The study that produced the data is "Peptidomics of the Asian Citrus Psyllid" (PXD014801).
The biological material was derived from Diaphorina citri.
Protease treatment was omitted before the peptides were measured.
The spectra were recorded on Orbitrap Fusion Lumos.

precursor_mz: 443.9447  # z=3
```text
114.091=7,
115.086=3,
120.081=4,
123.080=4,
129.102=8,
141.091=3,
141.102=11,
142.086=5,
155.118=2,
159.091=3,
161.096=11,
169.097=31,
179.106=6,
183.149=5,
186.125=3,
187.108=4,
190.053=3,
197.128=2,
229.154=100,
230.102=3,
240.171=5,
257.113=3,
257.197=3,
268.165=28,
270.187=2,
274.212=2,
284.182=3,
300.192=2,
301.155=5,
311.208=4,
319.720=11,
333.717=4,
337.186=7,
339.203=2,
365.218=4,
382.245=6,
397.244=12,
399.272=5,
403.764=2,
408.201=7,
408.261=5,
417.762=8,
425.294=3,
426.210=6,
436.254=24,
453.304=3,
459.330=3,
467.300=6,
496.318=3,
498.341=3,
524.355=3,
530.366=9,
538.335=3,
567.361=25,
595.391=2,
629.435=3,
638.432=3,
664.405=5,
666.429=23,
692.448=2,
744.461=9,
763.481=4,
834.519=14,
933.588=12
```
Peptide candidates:
  KKAAPAVPAVPAPI [confident]
Mods: none | Formula: C63H108N16O15 | Theoretical neutral mass: 1328.8180 Da | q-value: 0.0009 | Order not fixed by the main ion series: P13-I14
Explained peaks:
| m/z | ion |
|---|---|
| 114.091 | y1-H2O |
| 129.102 | b2^2+ |
| 141.102 | int AP-CO |
| 169.097 | int AP |
| 197.128 | int VP |
| 229.154 | y2 |
| 240.171 | b2-NH3 |
| 257.197 | b2 |
| 268.165 | int PAV |
| 284.182 | b6^2+ |
| 300.192 | y3 |
| 311.208 | b3-NH3 |
| 333.717 | b7^2+ |
| 339.203 | int APAV |
| 365.218 | int PAVP |
| 382.245 | b8^2+ |
| 397.244 | y4 |
| 399.272 | b4 |
| 417.762 | b9^2+ |
| 436.254 | int PAVPA |
| 467.300 | b10^2+ |
| 496.318 | b5 |
| 567.361 | b6 |
| 638.432 | a7 |
| 664.405 | y7 |
| 666.429 | b7 |
| 763.481 | b8 |
| 834.519 | b9 |
| 933.588 | b10 |